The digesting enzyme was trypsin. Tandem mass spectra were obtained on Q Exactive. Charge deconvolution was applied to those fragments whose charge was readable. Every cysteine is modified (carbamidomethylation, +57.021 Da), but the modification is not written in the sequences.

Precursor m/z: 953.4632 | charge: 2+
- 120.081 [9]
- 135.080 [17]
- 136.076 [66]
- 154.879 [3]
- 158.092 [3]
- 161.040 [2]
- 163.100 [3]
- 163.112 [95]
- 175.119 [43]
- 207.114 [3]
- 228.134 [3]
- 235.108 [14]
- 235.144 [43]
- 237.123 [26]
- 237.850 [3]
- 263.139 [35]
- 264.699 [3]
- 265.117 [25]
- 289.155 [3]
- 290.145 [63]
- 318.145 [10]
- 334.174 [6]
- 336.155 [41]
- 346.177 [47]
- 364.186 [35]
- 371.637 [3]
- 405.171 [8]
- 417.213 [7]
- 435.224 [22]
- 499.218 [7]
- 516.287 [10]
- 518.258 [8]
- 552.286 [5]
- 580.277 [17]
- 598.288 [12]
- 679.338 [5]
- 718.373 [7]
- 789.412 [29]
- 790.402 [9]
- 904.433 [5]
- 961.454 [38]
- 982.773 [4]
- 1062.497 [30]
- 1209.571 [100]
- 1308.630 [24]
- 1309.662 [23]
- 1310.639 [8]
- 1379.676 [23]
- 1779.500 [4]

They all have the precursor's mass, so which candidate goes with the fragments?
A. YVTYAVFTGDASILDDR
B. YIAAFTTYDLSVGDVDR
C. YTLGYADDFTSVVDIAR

A: YVTYAVFTGDASILDDR.

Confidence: 0.99
Annotation: 120.081 -> immonium F; 136.076 -> immonium Y; 158.092 -> y1-NH3; 175.119 -> y1; 207.114 -> int YA-CO; 235.108 -> int YA; 235.144 -> a2; 237.123 -> int TY-CO; 263.139 -> b2; 265.117 -> int TY; 290.145 -> y2; 318.145 -> int TYA-H2O; 334.174 -> int YAV; 336.155 -> int TYA; 346.177 -> b3-H2O; 364.186 -> b3; 405.171 -> y3; 435.224 -> int VTYA; 518.258 -> y4; 580.277 -> b5-H2O; 598.288 -> b5; 679.338 -> b6-H2O; 718.373 -> y6; 789.412 -> y7; 904.433 -> y8; 961.454 -> y9; 1062.497 -> y10; 1209.571 -> y11; 1308.630 -> y12; 1379.676 -> y13